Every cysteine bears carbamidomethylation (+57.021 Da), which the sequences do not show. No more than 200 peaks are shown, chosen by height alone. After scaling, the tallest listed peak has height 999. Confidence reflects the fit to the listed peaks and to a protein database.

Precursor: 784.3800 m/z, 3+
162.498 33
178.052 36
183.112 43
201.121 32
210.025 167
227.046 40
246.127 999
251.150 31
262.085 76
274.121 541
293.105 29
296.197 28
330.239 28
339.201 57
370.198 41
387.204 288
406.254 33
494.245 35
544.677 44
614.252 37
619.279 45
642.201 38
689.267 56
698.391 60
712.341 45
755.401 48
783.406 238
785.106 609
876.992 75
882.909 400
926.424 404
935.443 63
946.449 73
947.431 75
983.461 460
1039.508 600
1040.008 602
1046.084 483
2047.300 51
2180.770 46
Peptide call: CIILSPFCGRPDCEEEIKK
How sure: strong, 90%
Modified residues: only the fixed ones
Chemical formula: C100H163N27O32S3
Precursor mass error: +2.6 ppm
Intensity explained: 55%
From protein: proline--tRNA ligase (pars-1, Q22620)
Taxon: Caenorhabditis elegans
Measured neutral mass: 2350.118 Da
Peak annotations: a2 = 246.127, b2 = 274.121, b3 = 387.204, y14++ = 882.909, y15++ = 926.424, y7 = 935.443, y17++ = 1039.508, y17++ isotope = 1040.008

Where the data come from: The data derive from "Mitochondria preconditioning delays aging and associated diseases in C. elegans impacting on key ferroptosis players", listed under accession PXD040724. The sample was taken from Caenorhabditis elegans. The sample: material: whole worms; extract: tryptic digest of worm lysate. Proteins were digested with trypsin. Mass spectrometer used: Q Exactive.